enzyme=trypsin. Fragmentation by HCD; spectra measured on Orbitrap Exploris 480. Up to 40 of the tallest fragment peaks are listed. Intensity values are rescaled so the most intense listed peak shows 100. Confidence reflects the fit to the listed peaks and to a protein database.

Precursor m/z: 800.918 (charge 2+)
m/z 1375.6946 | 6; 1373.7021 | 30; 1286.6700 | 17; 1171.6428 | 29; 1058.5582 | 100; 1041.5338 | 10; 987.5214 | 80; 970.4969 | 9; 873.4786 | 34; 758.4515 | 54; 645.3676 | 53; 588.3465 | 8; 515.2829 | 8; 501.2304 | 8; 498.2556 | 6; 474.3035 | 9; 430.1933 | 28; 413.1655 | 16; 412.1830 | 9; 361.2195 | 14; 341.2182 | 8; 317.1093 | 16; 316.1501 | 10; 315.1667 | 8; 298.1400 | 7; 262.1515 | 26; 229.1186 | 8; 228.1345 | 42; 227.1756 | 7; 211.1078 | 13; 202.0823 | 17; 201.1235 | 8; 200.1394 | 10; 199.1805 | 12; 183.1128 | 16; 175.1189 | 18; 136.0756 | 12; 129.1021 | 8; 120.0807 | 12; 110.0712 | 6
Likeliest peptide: LNSDLANDLGNLVSR
Certainty: 99%
Share of listed intensity explained: 86%; Backbone bonds with an ion: 13 of 14; Neutral mass: 1599.821 Da; Stretches of unproven order: L1-N2
Interpreted peaks:
m/z 1375.6946 | 6 <none>; 1373.7021 | 30 <y_13>; 1286.6700 | 17 <y_12>; 1171.6428 | 29 <y_11>; 1058.5582 | 100 <y_10>; 1041.5338 | 10 <y_10-NH3>; 987.5214 | 80 <y_9>; 970.4969 | 9 <y_9-NH3>; 873.4786 | 34 <y_8>; 758.4515 | 54 <y_7>; 645.3676 | 53 <y_6>; 588.3465 | 8 <y_5>; 515.2829 | 8 <none>; 501.2304 | 8 <none>; 498.2556 | 6 <none>; 474.3035 | 9 <y_4>; 430.1933 | 28 <b_4>; 413.1655 | 16 <b_4-NH3>; 412.1830 | 9 <b_4-H2O>; 361.2195 | 14 <y_3>; 341.2182 | 8 <none>; 317.1093 | 16 <internal NSD>; 316.1501 | 10 <internal SDL>; 315.1667 | 8 <b_3>; 298.1400 | 7 <b_3-NH3>; 262.1515 | 26 <y_2>; 229.1186 | 8 <internal DL>; 228.1345 | 42 <b_2>; 227.1756 | 7 <none>; 211.1078 | 13 <b_2-NH3>; 202.0823 | 17 <internal NS>; 201.1235 | 8 <internal DL-CO>; 200.1394 | 10 <a_2>; 199.1805 | 12 <none>; 183.1128 | 16 <none>; 175.1189 | 18 <y_1>; 136.0756 | 12 <none>; 129.1021 | 8 <none>; 120.0807 | 12 <none>; 110.0712 | 6 <none>